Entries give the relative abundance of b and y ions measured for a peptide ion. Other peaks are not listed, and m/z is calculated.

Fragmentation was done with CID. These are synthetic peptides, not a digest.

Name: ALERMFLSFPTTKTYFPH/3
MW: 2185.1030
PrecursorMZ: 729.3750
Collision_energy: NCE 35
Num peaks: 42
253.130 15 y2
282.134 2 y4(2+)
314.171 1 b3
374.694 1 b6(2+)
396.706 2 y6(2+)
400.198 5 y3
431.236 1 b7(2+)
447.229 3 y7(2+)
470.272 2 b4
474.752 2 b8(2+)
497.753 1 y8(2+)
546.280 37 y9(2+)
548.286 3 b9(2+)
563.261 4 y4
596.813 1 b10(2+)
601.313 3 b5
619.814 7 y10(2+)
647.337 2 b11(2+)
663.330 6 y11(2+)
664.309 21 y5
748.381 10 b6
761.908 2 b13(2+)
792.404 11 y6
793.406 5 y13(2+)
812.432 12 b14(2+)
858.926 2 y14(2+)
861.465 23 b7
893.452 21 y7
893.963 21 b15(2+)
948.497 35 b8
967.498 32 b16(2+)
994.499 12 y8
1001.498 3 y16(2+)
1016.024 12 b17(2+)
1091.552 36 y9
1095.566 100 b9
1192.618 1 b10
1238.620 1 y10
1293.666 5 b11
1325.652 1 y11
1394.714 7 b12
1522.809 1 b13

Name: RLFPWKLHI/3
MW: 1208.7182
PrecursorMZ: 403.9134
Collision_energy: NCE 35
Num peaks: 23
132.102 5 y1
191.626 1 y3(2+)
209.134 1 b3(2+)
255.674 2 y4(2+)
257.660 1 b4(2+)
269.161 5 y2
270.192 6 b2
348.713 1 y5(2+)
382.245 12 y3
397.240 11 y6(2+)
414.748 1 b6(2+)
417.261 28 b3
471.290 3 b7(2+)
510.340 16 y4
514.314 3 b4
527.316 1 y8(2+)
539.819 100 b8(2+)
696.419 6 y5
700.393 7 b5
793.472 2 y6
828.488 1 b6
940.540 1 y7
941.572 1 b7

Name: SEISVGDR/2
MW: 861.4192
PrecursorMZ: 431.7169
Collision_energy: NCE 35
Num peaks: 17
175.119 1 y1
217.082 55 b2
223.622 1 y4(2+)
267.138 1 y5(2+)
290.146 3 y2
323.680 11 y6(2+)
330.166 30 b3
347.167 42 y3
388.201 1 y7(2+)
417.198 9 b4
446.236 16 y4
516.266 11 b5
533.268 78 y5
573.288 1 b6
646.352 100 y6
688.315 1 b7
775.394 1 y7

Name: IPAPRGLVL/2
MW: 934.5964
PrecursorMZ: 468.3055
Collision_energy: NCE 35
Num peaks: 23
132.102 1 y1
211.144 4 b2
231.170 2 y2
268.171 1 b5(2+)
279.192 1 y5(2+)
282.181 3 b3
296.682 1 b6(2+)
327.719 1 y6(2+)
344.254 1 y3
353.224 1 b7(2+)
363.237 3 y7(2+)
379.234 1 b4
401.276 1 y4
402.758 17 b8(2+)
411.763 100 y8(2+)
535.335 1 b5
557.377 1 y5
592.357 1 b6
654.430 10 y6
705.441 3 b7
725.467 13 y7
804.509 6 b8
822.520 7 y8